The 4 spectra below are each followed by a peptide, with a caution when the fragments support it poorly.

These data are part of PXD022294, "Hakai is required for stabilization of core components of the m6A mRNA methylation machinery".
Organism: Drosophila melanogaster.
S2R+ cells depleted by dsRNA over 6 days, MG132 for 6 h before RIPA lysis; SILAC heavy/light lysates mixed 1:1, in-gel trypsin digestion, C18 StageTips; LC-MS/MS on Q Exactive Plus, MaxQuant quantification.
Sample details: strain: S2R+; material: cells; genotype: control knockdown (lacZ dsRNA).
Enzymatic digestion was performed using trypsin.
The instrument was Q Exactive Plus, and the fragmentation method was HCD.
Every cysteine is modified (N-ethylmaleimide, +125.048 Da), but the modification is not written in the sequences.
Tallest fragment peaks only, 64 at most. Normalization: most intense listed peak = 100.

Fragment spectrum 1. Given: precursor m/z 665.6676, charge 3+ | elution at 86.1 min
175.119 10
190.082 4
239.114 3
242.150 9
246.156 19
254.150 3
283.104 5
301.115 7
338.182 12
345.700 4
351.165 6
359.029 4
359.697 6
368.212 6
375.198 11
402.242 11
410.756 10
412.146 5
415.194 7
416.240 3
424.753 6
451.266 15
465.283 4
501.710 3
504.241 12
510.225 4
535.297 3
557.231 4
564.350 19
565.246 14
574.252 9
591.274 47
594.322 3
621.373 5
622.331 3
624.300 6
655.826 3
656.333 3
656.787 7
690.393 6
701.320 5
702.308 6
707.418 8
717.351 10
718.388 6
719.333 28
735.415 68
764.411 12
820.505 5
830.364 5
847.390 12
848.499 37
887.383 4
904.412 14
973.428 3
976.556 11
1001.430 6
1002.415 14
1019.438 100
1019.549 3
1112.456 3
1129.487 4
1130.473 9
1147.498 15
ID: VTHLLGNIQN(deam)GQQSEEAR
Estimated probability: 99%
PTMs: deamidation on N10
Chemical formula: C82H135N27O31
Cleavages seen: 15 of 17
Source protein: FI07923p (Karybeta3, Q9VN44)
Annotated peaks:
m/z 1019.438: y9
m/z 735.415: b7
m/z 591.274: y5
m/z 848.499: b8
m/z 719.333: y6
m/z 246.156: y2
m/z 564.350: b5
m/z 1147.498: y10
m/z 451.266: b4
m/z 565.246: y10-H2O(2+)
m/z 904.412: y8
m/z 1002.415: y9-NH3
m/z 504.241: y4
m/z 847.390: y7
m/z 338.182: b3
m/z 375.198: y3
m/z 976.556: b9
m/z 175.119: y1
m/z 574.252: y10(2+)
m/z 1130.473: y10-NH3
m/z 242.150: internal IQ
m/z 707.418: a7
m/z 301.115: internal QN(deam)G
m/z 415.194: y7-H2O(2+)
m/z 424.753: b8(2+)
m/z 351.165: y6-H2O(2+)
m/z 702.308: y6-NH3
m/z 359.697: b7-NH3(2+)
m/z 368.212: b7(2+)
m/z 1001.430: y9-H2O
m/z 718.388: b7-NH3
m/z 621.373: b6
m/z 701.320: y6-H2O
m/z 820.505: a8
m/z 830.364: y7-NH3
m/z 465.283: internal THLL
m/z 1129.487: y10-H2O
m/z 510.225: y9(2+)
m/z 887.383: y8-NH3
m/z 501.710: y9-NH3(2+)
m/z 416.240: b8-NH3(2+)
m/z 239.114: internal TH

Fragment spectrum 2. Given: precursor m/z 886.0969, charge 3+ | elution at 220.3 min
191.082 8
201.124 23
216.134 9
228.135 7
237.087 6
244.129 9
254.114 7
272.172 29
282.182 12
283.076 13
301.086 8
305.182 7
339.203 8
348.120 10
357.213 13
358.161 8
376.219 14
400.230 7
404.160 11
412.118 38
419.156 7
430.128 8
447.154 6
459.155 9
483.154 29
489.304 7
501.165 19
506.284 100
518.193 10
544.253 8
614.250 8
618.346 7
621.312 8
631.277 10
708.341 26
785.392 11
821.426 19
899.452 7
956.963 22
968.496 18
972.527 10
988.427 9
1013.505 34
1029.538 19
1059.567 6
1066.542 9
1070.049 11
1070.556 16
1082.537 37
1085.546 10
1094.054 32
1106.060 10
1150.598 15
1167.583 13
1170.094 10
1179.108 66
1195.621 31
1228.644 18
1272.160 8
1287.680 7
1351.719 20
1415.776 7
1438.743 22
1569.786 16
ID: (ac)-QM(ox)EAILDEVMSGVLNFLSDPHPR
Estimated probability: 75%
Next best: anything else - 25%
Annotated peaks:
m/z 506.284: y4
m/z 1082.537: y9
m/z 1013.505: y18(2+)
m/z 1195.621: y10
m/z 272.172: y2
m/z 708.341: y6
m/z 201.124: internal LS
m/z 1438.743: y13
m/z 956.963: y17(2+)
m/z 1351.719: y12
m/z 821.426: y7
m/z 501.165: b4-NH3
m/z 968.496: y8
m/z 1070.556: y19(2+) M+1
m/z 1569.786: y14
m/z 357.213: internal SGVL
m/z 785.392: y14(2+)
m/z 1070.049: y19(2+)
m/z 518.193: b4
m/z 631.277: b5
m/z 348.120: internal M(ox)EA
m/z 1170.094: y21(2+)
m/z 988.427: b8
m/z 244.129: internal SGV
m/z 430.128: b3-NH3
m/z 621.312: y5
m/z 301.086: b2-NH3
m/z 358.161: internal LDE
m/z 614.250: b5-NH3
m/z 419.156: a3
m/z 899.452: y16(2+)
m/z 228.135: internal LN
m/z 254.114: b2-CH4SO
m/z 447.154: b3

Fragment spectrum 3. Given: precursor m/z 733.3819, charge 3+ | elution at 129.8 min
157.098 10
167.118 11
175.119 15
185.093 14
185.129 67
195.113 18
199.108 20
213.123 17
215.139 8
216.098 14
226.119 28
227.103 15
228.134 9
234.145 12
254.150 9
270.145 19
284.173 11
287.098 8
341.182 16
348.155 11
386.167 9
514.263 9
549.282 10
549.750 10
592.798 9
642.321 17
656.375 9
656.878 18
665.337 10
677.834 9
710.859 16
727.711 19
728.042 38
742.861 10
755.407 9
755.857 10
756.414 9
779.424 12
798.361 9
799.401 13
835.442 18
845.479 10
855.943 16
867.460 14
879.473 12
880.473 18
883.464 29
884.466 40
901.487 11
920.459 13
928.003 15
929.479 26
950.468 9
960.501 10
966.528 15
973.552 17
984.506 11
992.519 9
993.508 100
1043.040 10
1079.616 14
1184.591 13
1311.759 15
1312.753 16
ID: (ac)-AVGAFILYHDKENETAIHK
Estimated probability: 80%
Next best: anything else - 20%
Annotated peaks:
m/z 993.508: y17(2+)
m/z 185.129: a2
m/z 728.042: p-NH3(3+) M+1
m/z 929.479: y15(2+)
m/z 270.145: b3
m/z 727.711: p-NH3(3+)
m/z 195.113: b2-H2O
m/z 213.123: b2
m/z 341.182: b4
m/z 855.943: y14(2+)
m/z 1184.591: y10
m/z 799.401: y13(2+)
m/z 984.506: y17-H2O(2+)
m/z 284.173: y2
m/z 742.861: y12(2+)
m/z 1043.040: y18(2+)
m/z 592.798: y10(2+)
m/z 228.134: internal VGA

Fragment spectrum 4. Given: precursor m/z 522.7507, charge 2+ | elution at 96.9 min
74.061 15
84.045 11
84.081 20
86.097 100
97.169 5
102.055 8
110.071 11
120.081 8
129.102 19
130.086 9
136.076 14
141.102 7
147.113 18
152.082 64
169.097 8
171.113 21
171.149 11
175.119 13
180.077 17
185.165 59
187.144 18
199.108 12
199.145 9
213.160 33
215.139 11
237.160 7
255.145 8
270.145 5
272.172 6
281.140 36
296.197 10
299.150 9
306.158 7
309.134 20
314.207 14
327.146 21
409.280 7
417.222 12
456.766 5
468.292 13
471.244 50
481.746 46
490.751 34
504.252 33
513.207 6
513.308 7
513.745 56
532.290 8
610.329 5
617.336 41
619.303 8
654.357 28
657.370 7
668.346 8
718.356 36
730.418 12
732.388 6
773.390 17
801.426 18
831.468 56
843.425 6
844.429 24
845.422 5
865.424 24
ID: (ac)-HFADM(ox)LPR
Estimated probability: 80%
Next best: anything else - 20%
Annotated peaks:
m/z 86.097: imm L/I
m/z 152.082: a1
m/z 513.745: p-H2O(2+)
m/z 718.356: y6
m/z 490.751: p-CH4SO(2+)
m/z 654.357: y6-CH4SO
m/z 865.424: y7
m/z 327.146: b2
m/z 309.134: b2-H2O
m/z 801.426: y7-CH4SO
m/z 180.077: b1
m/z 175.119: y1
m/z 468.292: y4-CH4SO
m/z 110.071: imm H
m/z 299.150: a2
m/z 532.290: y4
m/z 255.145: y2-NH3
m/z 120.081: imm F
m/z 513.207: b4
m/z 272.172: y2